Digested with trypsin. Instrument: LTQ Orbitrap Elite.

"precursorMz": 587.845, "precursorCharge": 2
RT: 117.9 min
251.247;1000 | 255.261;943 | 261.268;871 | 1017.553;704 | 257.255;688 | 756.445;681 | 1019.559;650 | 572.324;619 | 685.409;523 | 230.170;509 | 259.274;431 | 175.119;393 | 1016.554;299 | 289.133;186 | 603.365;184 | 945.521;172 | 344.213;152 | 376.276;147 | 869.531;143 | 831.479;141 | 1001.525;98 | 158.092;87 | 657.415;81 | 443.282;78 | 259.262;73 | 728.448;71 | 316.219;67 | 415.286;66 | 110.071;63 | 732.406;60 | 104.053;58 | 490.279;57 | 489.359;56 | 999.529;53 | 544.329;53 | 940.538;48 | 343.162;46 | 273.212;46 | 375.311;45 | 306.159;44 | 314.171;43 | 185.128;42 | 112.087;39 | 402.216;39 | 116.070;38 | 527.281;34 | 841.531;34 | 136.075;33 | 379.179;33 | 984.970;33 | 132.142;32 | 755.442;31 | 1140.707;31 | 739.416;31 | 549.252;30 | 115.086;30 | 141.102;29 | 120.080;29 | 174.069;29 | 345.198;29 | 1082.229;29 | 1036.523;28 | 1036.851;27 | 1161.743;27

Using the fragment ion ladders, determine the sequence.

Precursor m/z = 587.845, charge = 2+, neutral mass = 1173.675 Da.

y ions, from the C-terminus, starting at water plus a proton (19.018):
y1 175.119: +156.101 = R
y2 306.159: +131.040 = M
y4 490.279: +184.120 = possibly A + L/I (order not shown)
y5 603.365: +113.086 = L/I
y6 732.406: +129.041 = E
y7 831.479: +99.073 = V
How far from the last y ion to MH+? 343.20 = N with the terminal +229.16

b-ion ladder, read starting at the N-terminus, from a single proton (1.007):
b1 344.213: +343.206 = N with the terminal +229.16
b2 443.282: +99.069 = V
b3 572.324: +129.042 = E
b4 685.409: +113.085 = L/I
b5 756.445: +71.036 = A
b6 869.531: +113.086 = L/I
Last b ion to whole peptide (MH+, less water): 287.14 = possibly M + R, or T + W (order not shown)

Assigned peptide [TMT6plex]-NVELAIMR, theoretical mass 1173.674 Da. Note that the steps do not separate L from I.

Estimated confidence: 0.99
Ion assignments:
| m/z | ion |
|---|---|
| 104.053 | imm(M) |
| 112.087 | imm(R-NH3) |
| 158.092 | y1-NH3 |
| 175.119 | y1 |
| 230.170 | cleaved tag |
| 289.133 | y2-NH3 |
| 306.159 | y2 |
| 314.171 | internal ELA |
| 316.219 | a1 |
| 344.213 | b1 |
| 402.216 | y3-NH3 |
| 415.286 | a2 |
| 443.282 | b2 |
| 490.279 | y4 |
| 544.329 | a3 |
| 572.324 | b3 |
| 603.365 | y5 |
| 657.415 | a4 |
| 685.409 | b4 |
| 728.448 | a5 |
| 732.406 | y6 |
| 739.416 | b5-NH3 |
| 756.445 | b5 |
| 831.479 | y7 |
| 841.531 | a6 |
| 869.531 | b6 |